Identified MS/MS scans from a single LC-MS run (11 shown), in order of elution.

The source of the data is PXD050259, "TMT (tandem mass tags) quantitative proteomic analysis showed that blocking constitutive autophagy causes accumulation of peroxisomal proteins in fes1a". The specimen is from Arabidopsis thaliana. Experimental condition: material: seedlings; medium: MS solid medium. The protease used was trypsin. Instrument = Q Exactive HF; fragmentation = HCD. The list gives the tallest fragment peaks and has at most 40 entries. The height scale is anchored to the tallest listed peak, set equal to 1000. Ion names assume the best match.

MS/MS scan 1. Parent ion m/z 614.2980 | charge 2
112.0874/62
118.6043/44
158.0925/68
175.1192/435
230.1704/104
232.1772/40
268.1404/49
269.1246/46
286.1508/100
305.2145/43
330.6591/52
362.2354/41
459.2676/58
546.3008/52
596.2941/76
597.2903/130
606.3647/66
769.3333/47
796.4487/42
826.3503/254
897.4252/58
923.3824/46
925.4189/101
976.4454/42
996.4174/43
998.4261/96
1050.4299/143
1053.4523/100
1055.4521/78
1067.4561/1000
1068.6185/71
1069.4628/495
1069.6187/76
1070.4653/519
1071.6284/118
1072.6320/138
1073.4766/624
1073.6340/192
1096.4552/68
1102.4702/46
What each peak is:
y1+: 175.1192
y4+: 459.2676
y5+: 546.3008
b1+: 362.2354
b4+: 769.3333
b5+: 826.3503
b6+: 925.4189
y1-NH3+: 158.0925
y2-NH3+: 286.1508
a6+: 897.4252
Imm-R-NH3: 112.0874
whole tag: 305.2145
Suggested sequence: [+304.2071]-GC[+57.0215]C[+57.0215]SGVQR, probability 99%
Molecular formula: C41[13C]7H83N15[15N]2O16S2
Explained intensity: 22%
Protein: Non-specific lipid-transfer protein 5 (LTP5, Q9XFS7)
Protein's organism: Arabidopsis thaliana

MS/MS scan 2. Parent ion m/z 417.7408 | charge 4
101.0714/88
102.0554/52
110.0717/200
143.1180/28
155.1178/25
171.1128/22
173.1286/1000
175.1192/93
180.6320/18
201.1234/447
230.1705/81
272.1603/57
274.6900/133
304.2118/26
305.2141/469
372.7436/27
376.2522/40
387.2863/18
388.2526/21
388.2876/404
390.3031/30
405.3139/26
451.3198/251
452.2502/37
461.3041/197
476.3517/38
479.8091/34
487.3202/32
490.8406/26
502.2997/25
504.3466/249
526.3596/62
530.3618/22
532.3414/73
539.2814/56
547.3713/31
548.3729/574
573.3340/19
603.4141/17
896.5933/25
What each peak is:
y1+: 175.1192
y2++: 304.2118
y3++: 372.7436
y5++: 479.8091
b1+: 452.2502
Imm-E: 102.0554
Imm-H: 110.0717
whole tag: 305.2141
Suggested sequence: [+304.2071]-M[+15.9949]EETLHK[+304.2071]R, probability 90%
Molecular formula: C59[13C]14H124N16[15N]4O21S
Explained intensity: 18%
Protein: Chaperone protein ClpC1, chloroplastic (CLPC1, Q9FI56)
Protein's organism: Arabidopsis thaliana

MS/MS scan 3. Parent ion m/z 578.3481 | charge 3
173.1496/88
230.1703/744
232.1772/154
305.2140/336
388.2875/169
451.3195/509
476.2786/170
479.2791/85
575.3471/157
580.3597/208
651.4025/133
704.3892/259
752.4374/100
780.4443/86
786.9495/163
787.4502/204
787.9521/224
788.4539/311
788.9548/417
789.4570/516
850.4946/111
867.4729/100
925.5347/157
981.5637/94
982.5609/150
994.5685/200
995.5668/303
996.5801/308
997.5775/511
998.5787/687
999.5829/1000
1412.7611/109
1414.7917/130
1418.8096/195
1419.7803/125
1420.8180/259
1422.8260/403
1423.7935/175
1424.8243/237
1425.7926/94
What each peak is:
y1+: 451.3195
y2+: 580.3597
y3+: 651.4025
y4+: 780.4443
y5+: 867.4729
whole tag: 305.2140
Suggested sequence: [+304.2071]-K[+304.2071]ESEAEK[+304.2071], probability 90%
Molecular formula: C57[13C]21H132N12[15N]6O24
Explained intensity: 13%

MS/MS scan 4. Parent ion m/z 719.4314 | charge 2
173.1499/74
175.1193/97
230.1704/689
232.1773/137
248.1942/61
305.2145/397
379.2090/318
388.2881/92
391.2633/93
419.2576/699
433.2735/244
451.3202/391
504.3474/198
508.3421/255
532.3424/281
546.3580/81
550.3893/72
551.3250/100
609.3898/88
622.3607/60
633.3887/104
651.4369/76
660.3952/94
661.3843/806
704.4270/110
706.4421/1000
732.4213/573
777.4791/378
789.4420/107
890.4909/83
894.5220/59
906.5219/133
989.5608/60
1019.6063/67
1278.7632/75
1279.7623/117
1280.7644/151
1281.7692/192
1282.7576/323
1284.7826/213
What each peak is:
y1+: 451.3202
y2+: 508.3421
y3+: 609.3898
y4+: 706.4421
y5+: 777.4791
y6+: 906.5219
y7+: 1019.6063
b1+: 419.2576
b2+: 532.3424
b3+: 661.3843
b4+: 732.4213
a1+: 391.2633
a2+: 504.3474
a3+: 633.3887
a4+: 704.4270
whole tag: 305.2145
Suggested sequence: [+304.2071]-NIEAPTGK[+304.2071], probability 99%
Molecular formula: C51[13C]14H110N12[15N]4O19
Explained intensity: 61%

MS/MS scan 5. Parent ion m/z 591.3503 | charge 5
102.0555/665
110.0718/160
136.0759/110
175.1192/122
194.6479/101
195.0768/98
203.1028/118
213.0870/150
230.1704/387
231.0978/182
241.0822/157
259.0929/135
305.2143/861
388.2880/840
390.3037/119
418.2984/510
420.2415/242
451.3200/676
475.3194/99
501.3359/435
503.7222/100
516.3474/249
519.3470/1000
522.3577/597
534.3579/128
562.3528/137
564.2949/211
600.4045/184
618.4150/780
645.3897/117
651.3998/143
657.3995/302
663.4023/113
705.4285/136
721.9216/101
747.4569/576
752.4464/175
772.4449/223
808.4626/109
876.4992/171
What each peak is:
y1+: 451.3200
y2+: 522.3577
y3+: 651.3998
y4+: 752.4464
y6++: 657.3995
y7++: 721.9216
y8++: 772.4449
b1+: 418.2984
b2+: 519.3470
b3+: 618.4150
b4+: 747.4569
b5+: 876.4992
b7++: 705.4285
b2-H2O+: 501.3359
b3-H2O+: 600.4045
a1+: 390.3037
int ET-CO: 203.1028
int ET-H2O: 213.0870
int ET: 231.0978
int EE-H2O: 241.0822
int EE: 259.0929
int TK[+304.2071]-H2O: 516.3474
int TK[+304.2071]: 534.3579
int EK[+304.2071]: 562.3528
int ETK[+304.2071]-H2O: 645.3897
int ETK[+304.2071]: 663.4023
Imm-E: 102.0555
whole tag: 305.2143
Suggested sequence: [+304.2071]-LTVEETK[+304.2071]TEEK[+304.2071]TEAK[+304.2071], probability 99%
Molecular formula: C105[13C]28H226N22[15N]8O42
Explained intensity: 78%

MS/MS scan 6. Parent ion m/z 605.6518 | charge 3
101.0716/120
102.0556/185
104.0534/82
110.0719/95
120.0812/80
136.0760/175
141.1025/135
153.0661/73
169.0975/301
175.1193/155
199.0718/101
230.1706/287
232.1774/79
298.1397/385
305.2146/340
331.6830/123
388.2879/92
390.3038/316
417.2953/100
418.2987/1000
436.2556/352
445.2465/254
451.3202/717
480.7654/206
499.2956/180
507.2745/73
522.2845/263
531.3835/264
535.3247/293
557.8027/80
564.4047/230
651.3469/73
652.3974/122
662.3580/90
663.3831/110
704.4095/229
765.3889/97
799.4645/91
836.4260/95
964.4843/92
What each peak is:
y1+: 175.1193
y5+: 651.3469
y6+: 765.3889
y7+: 836.4260
y9+: 964.4843
b1+: 436.2556
b2+: 535.3247
b3+: 663.3831
Imm-Q: 101.0716
Imm-E: 102.0556
Imm-M: 104.0534
Imm-Y: 136.0760
whole tag: 305.2146
Suggested sequence: [+304.2071]-MVQSTGAANAEYLR, probability 99%
Molecular formula: C71[13C]7H128N20[15N]2O25S
Explained intensity: 27%

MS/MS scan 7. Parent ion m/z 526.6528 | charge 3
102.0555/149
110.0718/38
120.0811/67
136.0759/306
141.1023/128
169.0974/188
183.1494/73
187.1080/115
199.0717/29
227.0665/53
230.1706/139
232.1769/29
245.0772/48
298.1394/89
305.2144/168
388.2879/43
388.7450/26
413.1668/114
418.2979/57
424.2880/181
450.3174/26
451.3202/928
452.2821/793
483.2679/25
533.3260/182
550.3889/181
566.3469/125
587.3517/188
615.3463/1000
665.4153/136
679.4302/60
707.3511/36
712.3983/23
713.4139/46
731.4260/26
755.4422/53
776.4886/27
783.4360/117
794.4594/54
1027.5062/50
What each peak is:
y1+: 451.3202
y2+: 566.3469
y3+: 679.4302
y4+: 776.4886
y4++: 388.7450
b1+: 418.2979
b2+: 533.3260
b4+: 731.4260
b4-H2O+: 713.4139
whole tag: 305.2144
Suggested sequence: [+304.2071]-IDPTAPLDK[+304.2071], probability 99%
Molecular formula: C59[13C]14H122N12[15N]4O21
Explained intensity: 27%
Probably mixed in: [+304.2071]-FYPAEDVK[+304.2071], 3+, precursor 526.30. Ions: y2+ 550.3889, b2+ 615.3463, y3+ 665.4153, b3+ 712.3983, b4+ 783.4360, y4+ 794.4594, b6+ 1027.5062

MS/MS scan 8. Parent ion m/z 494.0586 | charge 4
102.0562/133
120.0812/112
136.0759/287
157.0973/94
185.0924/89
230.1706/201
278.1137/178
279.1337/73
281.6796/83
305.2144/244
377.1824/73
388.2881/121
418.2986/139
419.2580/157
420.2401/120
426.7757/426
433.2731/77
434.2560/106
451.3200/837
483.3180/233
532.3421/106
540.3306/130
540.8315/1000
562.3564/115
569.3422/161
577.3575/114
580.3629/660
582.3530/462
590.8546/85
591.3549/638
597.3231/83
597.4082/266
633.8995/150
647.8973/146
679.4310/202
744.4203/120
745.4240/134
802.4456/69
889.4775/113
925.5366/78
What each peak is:
y1+: 451.3200
y2+: 580.3629
y3+: 679.4310
b1+: 420.2401
b2++: 426.7757
b3++: 483.3180
b4++: 540.8315
b5++: 591.3549
b6++: 647.8973
y2-H2O+: 562.3564
y2-H2O++: 281.6796
b5-H2O++: 582.3530
Imm-E: 102.0562
whole tag: 305.2144
Suggested sequence: [+304.2071]-DK[+304.2071]LDTLVEK[+304.2071], probability 99%
Molecular formula: C70[13C]21H156N14[15N]6O26
Explained intensity: 62%

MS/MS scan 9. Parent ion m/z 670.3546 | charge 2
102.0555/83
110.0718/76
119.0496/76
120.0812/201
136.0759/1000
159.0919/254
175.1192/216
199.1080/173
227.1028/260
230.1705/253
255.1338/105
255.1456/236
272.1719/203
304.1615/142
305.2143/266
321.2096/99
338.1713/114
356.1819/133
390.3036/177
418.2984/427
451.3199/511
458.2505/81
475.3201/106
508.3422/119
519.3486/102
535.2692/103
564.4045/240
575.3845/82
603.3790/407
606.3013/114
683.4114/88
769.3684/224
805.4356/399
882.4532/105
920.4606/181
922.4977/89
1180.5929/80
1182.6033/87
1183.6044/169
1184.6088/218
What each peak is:
y1+: 175.1192
y2+: 272.1719
y3+: 458.2505
y6+: 805.4356
y7+: 920.4606
b2+: 535.2692
b3+: 606.3013
b4+: 769.3684
b5+: 882.4532
y2-NH3+: 255.1456
Imm-Y: 136.0759
Imm-W: 159.0919
whole tag: 305.2143
Suggested sequence: [+304.2071]-DDAYLWPR, probability 99%
Molecular formula: C56[13C]7H91N13[15N]2O17
Explained intensity: 42%

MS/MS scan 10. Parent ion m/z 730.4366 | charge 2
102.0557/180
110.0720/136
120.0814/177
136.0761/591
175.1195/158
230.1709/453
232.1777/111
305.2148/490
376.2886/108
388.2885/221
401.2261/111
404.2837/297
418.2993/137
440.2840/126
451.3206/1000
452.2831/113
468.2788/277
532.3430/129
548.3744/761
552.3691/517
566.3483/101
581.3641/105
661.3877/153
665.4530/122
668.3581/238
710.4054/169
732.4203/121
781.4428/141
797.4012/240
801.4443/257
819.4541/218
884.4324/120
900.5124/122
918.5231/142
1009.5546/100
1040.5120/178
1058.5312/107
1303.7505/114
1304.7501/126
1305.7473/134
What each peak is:
y1+: 451.3206
y2+: 566.3483
b1+: 468.2788
b2+: 581.3641
b3+: 710.4054
b4+: 781.4428
b6+: 1009.5546
a1+: 440.2840
Imm-E: 102.0557
Imm-Y: 136.0761
whole tag: 305.2148
Suggested sequence: [+304.2071]-YLEALDK[+304.2071], probability 98%
Molecular formula: C55[13C]14H112N10[15N]4O19
Explained intensity: 36%

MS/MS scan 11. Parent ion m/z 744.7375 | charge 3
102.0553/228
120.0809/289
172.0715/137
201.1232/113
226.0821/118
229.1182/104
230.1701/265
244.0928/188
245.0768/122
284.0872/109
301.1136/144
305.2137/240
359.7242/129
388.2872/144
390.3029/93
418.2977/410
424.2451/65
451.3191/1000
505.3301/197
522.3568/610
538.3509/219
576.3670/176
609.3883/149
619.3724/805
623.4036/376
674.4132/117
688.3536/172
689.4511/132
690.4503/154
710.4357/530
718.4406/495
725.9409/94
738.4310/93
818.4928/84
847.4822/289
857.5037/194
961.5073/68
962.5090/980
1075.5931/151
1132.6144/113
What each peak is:
y1+: 451.3191
y2+: 522.3568
y3+: 623.4036
y4+: 710.4357
y5+: 857.5037
b1+: 418.2977
b2+: 505.3301
b3+: 619.3724
b4+: 718.4406
b5+: 847.4822
b6+: 962.5090
b7+: 1075.5931
b8+: 1132.6144
a1+: 390.3029
a4+: 690.4503
int GN: 172.0715
int VE-CO: 201.1232
int NE-H2O: 226.0821
int VE: 229.1182
int NE: 244.0928
int ED: 245.0768
int GNE: 301.1136
Imm-E: 102.0553
Imm-F: 120.0809
whole tag: 305.2137
Suggested sequence: [+304.2071]-LSNVEDLGNEFSTAK[+304.2071], probability 99%
Molecular formula: C85[13C]14H160N20[15N]4O33
Explained intensity: 80%